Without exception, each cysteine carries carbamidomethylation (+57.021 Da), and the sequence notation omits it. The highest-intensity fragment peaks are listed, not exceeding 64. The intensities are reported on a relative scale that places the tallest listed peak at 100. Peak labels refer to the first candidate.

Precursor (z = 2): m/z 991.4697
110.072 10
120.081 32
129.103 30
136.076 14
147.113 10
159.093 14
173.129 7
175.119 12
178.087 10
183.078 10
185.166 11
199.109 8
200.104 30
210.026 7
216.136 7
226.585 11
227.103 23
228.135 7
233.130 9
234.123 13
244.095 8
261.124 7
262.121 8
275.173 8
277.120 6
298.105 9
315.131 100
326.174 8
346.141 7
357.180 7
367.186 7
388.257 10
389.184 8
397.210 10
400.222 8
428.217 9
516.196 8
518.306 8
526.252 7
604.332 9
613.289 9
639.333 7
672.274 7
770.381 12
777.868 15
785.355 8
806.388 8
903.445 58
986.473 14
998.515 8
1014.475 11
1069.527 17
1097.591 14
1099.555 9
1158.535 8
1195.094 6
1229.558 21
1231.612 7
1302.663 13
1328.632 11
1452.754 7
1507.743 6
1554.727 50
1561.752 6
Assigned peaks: {"147.113": "y1", "397.210": "y3", "526.252": "y4", "639.333": "y5", "770.381": "y6", "1069.527": "y9", "1229.558": "y10", "1328.632": "y11", "1554.727": "y13", "777.868": "y13²⁺", "200.104": "b2", "315.131": "b3", "428.217": "b4", "129.103": "y1-H2O", "216.136": "y2-H2O", "183.078": "b2-NH3", "298.105": "b3-NH3", "400.222": "a4", "326.174": "internal-DLP", "357.180": "internal-QDL", "136.076": "immonium Y"}
Best hit: AQDLPEVCGEIMLEYSK
Reliability: 0.99
Monoisotopic mass: 1980.9173 Da
Intensity explained: 46%
Bond coverage: 11 of 16
Measured neutral mass: 1980.925 Da
Order taken from the database: A1-Q2, P5-E6, G9-I11, Y15-S16

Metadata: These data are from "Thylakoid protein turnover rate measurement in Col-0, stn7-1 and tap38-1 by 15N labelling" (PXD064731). The sample material stems from Arabidopsis thaliana. The proteins had been digested by trypsin. Recorded with HCD fragmentation (instrument: Orbitrap Exploris 240).